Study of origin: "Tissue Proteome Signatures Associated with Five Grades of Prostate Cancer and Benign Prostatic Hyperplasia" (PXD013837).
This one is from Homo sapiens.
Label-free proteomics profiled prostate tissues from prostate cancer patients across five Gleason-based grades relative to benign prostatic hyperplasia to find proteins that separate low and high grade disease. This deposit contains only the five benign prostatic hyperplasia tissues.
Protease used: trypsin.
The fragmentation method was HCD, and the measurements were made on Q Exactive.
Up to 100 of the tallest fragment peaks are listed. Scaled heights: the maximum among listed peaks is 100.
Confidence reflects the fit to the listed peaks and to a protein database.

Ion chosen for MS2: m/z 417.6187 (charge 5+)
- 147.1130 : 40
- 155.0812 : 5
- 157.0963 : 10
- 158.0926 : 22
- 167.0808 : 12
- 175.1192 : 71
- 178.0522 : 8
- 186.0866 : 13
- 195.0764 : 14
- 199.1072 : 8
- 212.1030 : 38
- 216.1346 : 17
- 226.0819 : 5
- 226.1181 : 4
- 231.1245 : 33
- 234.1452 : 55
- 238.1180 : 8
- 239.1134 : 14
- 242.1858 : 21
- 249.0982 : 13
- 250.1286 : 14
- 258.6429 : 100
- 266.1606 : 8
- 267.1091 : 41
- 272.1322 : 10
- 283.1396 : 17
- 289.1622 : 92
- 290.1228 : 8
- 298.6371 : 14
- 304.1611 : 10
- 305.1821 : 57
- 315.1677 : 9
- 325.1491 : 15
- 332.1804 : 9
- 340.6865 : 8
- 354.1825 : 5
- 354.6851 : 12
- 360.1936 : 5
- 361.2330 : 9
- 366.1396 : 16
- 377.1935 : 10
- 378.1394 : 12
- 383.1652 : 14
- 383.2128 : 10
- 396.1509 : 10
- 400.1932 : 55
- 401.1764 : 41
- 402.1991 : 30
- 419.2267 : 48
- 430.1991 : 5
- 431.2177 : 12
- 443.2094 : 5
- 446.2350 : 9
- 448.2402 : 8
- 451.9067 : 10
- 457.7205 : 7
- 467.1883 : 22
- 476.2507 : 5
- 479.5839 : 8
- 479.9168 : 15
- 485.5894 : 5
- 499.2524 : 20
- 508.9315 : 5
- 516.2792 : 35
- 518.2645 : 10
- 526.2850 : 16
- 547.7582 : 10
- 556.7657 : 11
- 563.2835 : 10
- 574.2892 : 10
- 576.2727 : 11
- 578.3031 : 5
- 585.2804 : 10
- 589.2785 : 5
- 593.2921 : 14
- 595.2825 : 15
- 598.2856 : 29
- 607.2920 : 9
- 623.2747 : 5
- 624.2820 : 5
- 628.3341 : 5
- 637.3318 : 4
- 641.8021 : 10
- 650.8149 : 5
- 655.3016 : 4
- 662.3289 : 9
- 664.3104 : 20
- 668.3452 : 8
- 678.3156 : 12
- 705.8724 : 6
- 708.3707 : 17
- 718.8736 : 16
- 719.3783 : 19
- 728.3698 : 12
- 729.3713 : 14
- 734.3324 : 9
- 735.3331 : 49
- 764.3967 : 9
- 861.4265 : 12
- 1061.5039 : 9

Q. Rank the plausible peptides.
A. IKHEEAPGHRPTTNPNASK
Chance of being right: 0.99

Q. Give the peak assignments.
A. y1 at 147.1130; y2-H2O at 216.1346; internal-APG at 226.1181; y2 at 234.1452; b2 at 242.1858; y5-NH3^2 at 250.1286; y5^2 at 258.6429; internal-PNA at 283.1396; y3 at 305.1821; b6^2 at 354.6851; b3-H2O at 361.2330; internal-HEE-H2O at 378.1394; internal-HEE at 396.1509; y4-NH3 at 402.1991; y4 at 419.2267; internal-PGHR at 448.2402; b12^3 at 451.9067; internal-HEEA at 467.1883; b13^3 at 485.5894; y5-NH3 at 499.2524; y5 at 516.2792; b10^2 at 578.3031; b5 at 637.3318; b12-H2O^2 at 668.3452; b6 at 708.3707; b13-H2O^2 at 718.8736; b13-H2O^2 13C at 719.3783

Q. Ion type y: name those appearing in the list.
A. y1, y2, y3, y4 and y5.

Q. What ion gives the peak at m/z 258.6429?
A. The ion y5^2 accounts for m/z 258.6429: the last 5 residues (PNASK), charge 2+.

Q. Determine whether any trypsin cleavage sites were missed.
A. n = 1; after K2.

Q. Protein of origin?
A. Cysteine and glycine-rich protein 1 (CSRP1, P21291), residues 90 to 108.